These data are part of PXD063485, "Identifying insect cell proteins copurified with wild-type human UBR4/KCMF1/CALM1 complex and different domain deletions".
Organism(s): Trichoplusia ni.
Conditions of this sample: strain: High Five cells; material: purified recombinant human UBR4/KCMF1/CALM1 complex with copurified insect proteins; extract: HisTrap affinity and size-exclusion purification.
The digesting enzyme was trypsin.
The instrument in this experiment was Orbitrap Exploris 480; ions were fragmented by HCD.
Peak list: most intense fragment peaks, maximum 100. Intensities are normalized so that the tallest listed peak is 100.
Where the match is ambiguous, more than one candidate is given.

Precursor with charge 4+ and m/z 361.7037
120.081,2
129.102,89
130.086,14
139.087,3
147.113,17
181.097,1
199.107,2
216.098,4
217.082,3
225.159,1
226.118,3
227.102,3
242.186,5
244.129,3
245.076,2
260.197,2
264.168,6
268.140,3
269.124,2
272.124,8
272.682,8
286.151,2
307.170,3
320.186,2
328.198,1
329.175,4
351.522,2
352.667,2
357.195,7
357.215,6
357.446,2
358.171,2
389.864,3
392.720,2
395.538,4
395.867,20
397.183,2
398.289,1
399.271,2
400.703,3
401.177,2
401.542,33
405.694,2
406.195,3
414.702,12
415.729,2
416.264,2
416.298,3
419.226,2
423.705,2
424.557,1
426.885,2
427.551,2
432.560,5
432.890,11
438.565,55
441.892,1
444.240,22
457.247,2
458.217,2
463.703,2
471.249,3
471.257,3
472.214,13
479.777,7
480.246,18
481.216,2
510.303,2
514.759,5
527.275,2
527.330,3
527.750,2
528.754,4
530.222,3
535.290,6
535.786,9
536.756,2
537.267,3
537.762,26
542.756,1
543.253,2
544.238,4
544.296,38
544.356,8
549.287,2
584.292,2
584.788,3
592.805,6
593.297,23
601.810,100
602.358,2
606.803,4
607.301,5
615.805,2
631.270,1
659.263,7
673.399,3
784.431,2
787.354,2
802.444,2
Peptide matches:
1. LKDEREEQRLK (confident)
Molecular formula: C60H106N20O21
Calculated mass: 1442.7841 Da
From protein: Pre-mRNA-processing factor 40 homolog A isoform X1 (LOC113497376, A0A7E5VX70)
Position in protein: 320-330
Observed mass: 1442.786 Da
Residues whose order the peaks leave open: none
Fragment assignments: [(129.102, "y1-H2O"), (130.086, "y1-NH3"), (147.113, "y1"), (217.082, "internal DE-CO"), (225.159, "b2-NH3"), (242.186, "b2"), (244.129, "internal KD"), (245.076, "internal DE"), (260.197, "y2"), (264.168, "y4-NH3++"), (268.140, "internal ER-H2O"), (272.682, "y4++"), (286.151, "internal ER"), (320.186, "y7+++"), (328.198, "y5-H2O++"), (357.215, "b3"), (357.446, "precursor-NH3++++"), (392.720, "y6-H2O++"), (395.538, "b9+++"), (398.289, "y3-H2O"), (399.271, "y3-NH3"), (401.177, "internal DER"), (401.542, "y9+++"), (416.298, "y3"), (444.240, "y10+++"), (471.257, "y7-NH3++"), (479.777, "y7++"), (514.759, "b8++"), (527.330, "y4-NH3"), (530.222, "internal DERE"), (535.290, "y8-H2O++"), (535.786, "y8-NH3++"), (543.253, "internal REEQ"), (544.238, "internal EREE"), (544.296, "y8++"), (544.356, "y4"), (584.292, "b9-NH3++"), (592.805, "b9++"), (593.297, "y9-NH3++"), (601.810, "y9++"), (673.399, "y5"), (784.431, "y6-H2O"), (802.444, "y6")]